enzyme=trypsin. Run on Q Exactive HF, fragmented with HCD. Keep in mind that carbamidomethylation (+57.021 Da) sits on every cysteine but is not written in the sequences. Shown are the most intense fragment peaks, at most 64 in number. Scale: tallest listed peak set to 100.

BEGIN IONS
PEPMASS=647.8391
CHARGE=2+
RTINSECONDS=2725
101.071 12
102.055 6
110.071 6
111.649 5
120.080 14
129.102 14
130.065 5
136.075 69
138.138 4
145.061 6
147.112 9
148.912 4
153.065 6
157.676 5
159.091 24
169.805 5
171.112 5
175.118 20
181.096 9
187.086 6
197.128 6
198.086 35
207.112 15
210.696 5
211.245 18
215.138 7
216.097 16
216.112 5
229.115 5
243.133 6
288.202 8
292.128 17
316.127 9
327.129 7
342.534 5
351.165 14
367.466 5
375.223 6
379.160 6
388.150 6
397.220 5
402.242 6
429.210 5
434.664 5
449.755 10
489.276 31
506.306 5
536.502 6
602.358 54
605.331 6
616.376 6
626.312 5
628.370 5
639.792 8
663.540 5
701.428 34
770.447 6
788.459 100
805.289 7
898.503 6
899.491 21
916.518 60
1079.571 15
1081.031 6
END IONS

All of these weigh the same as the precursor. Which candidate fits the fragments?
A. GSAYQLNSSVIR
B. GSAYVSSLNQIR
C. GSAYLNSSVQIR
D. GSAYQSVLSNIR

D: GSAYQSVLSNIR. Matches (b and y ions) = 8 for A, 7 for B, 8 for C and 12 for D.

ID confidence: 99%
Ions assigned:
y1 +R 175.118
y2 +I 288.202
y3 +N 402.242
y4 +S 489.276
y5 +L 602.358
y6 +V 701.428
y7 +S 788.459
y8 +Q 916.518
y9 +Y 1079.571
b2 +GS 145.061
b3 +A 216.097
b4 +Y 379.160
y7-H2O 770.447
y8-H2O 898.503
y8-NH3 899.491
y8-H2O^2 449.755
b3-H2O 198.086
a4 351.165
YQ internal 292.128
immonium Q 101.071
immonium Y 136.075